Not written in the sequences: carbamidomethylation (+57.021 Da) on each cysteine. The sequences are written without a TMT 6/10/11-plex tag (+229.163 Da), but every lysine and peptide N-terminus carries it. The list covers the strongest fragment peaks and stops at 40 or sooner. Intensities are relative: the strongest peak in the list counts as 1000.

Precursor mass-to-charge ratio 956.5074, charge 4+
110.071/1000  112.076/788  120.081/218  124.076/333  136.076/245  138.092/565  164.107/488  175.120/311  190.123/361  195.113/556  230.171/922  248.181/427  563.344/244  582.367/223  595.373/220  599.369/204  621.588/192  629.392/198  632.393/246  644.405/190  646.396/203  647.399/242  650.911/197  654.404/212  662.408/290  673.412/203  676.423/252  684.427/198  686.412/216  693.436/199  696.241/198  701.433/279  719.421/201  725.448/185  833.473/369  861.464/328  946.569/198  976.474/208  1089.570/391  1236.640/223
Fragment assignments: y1 175.120, y6 644.405, y7 701.433, y8 861.464, y9 976.474, y10 1089.570, y11 1236.640, b3 563.344, b4 662.408, b5 719.421, b6 833.473, b7 946.569, imm(H) 110.071, imm(F) 120.081, imm(Y) 136.076, tag ion 230.171
Assignment: SVFVGNLPYKIEDSALEEHFLDCGSIVAVR
Confidence in the match: 90%
Mods: only the fixed ones
Chemical formula: C167[13C]8H274N40[15N]2O51S
Calculated mass: 3822.0068 Da
Share of listed intensity explained: 44%
Residues whose order the peaks leave open: S1-F3, P8-H19, S25-V29

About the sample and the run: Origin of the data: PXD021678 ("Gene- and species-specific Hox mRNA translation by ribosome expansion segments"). The sample was taken from Mus musculus. The study asks how a stem-loop in the 5' UTR of mouse Hoxa9 mRNA recruits ribosomes through rRNA expansion segment ES9S. RNA-protein complexes were pulled down with 4xS1m-aptamer fusion RNAs (Hoxa9 elements P3 and P4 in C3H/10T1/2 cell lysate; Hoxa9 IRES180 and an unrelated viral IRES in E11.5 embryo lysate) against an aptamer-only control, and quantified by TMT 6plex. Sample details: strain: C3H/10T1/2; material: cell lysate; extract: 4xS1m aptamer RNA pulldown, RNase A eluate. The peptides come from proteins digested with trypsin. Mass spectrometer LTQ Orbitrap Elite, fragmentation HCD.